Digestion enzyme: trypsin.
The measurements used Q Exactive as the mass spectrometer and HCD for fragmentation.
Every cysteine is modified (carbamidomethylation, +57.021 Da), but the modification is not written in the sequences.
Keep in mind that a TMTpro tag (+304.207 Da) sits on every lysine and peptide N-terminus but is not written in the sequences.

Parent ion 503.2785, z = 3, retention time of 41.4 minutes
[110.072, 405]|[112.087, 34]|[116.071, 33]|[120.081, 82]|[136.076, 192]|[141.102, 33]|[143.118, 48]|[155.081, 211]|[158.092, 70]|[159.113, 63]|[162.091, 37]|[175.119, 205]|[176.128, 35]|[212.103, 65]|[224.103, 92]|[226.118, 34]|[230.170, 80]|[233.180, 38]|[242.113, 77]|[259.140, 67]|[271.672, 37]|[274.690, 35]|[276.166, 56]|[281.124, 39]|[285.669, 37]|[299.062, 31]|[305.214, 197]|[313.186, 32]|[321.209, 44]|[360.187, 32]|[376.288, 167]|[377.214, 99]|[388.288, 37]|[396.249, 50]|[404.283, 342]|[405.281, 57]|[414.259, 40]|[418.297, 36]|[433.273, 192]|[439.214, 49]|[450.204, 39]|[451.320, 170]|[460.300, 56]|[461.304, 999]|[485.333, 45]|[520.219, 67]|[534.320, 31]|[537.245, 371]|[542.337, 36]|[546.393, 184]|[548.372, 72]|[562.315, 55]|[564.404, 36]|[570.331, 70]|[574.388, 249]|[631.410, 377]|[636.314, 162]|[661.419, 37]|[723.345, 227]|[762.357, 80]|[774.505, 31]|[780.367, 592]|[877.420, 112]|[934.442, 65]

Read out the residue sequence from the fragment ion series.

Since the precursor at m/z 503.2785 has charge 3+, its neutral mass is 1506.814 Da.

The y-ion series, read from the C-terminus, with a start of 19.018 (water plus a proton):
y1 175.119: +156.101 = R
y2 276.166: +101.047 = T
y3 377.214: +101.048 = T
y4 537.245: +160.031 = C(+57.02)
y5 636.314: +99.069 = V
y6 723.345: +87.031 = S
y7 780.367: +57.022 = G
y8 877.420: +97.053 = P
y9 934.442: +57.022 = G
Between the last y ion and the whole peptide (MH+): 573.38 = a gap consistent with L/I + R, after taking off the terminal +304.21

In the b series, reading runs from the N-terminus and begins at a proton (1.007):
b1 404.283: +403.276 = V with the terminal +304.21
b2 461.304: +57.021 = G
b3 574.388: +113.084 = L/I
b4 631.410: +57.022 = G

VGIGPGSVCTTR is the matched peptide, and its calculated mass is 1506.815 Da. The steps do not tell L from I, so the letters chosen there are not shown by the ladders.

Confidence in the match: 99%
Ion assignments:
175.119 → y1 +R
276.166 → y2 +T
377.214 → y3 +T
537.245 → y4 +C
636.314 → y5 +V
723.345 → y6 +S
780.367 → y7 +G
877.420 → y8 +P
439.214 → y8(2+)
934.442 → y9 +G
404.283 → b1 +V
461.304 → b2 +G
574.388 → b3 +I
631.410 → b4 +G
158.092 → y1-NH3
259.140 → y2-NH3
360.187 → y3-NH3
520.219 → y4-NH3
762.357 → y7-H2O
376.288 → a1
546.393 → a3
155.081 → int. GP
212.103 → int. GPG
224.103 → int. PGS-H2O
242.113 → int. PGS
112.087 → immonium R-NH3
305.214 → whole tag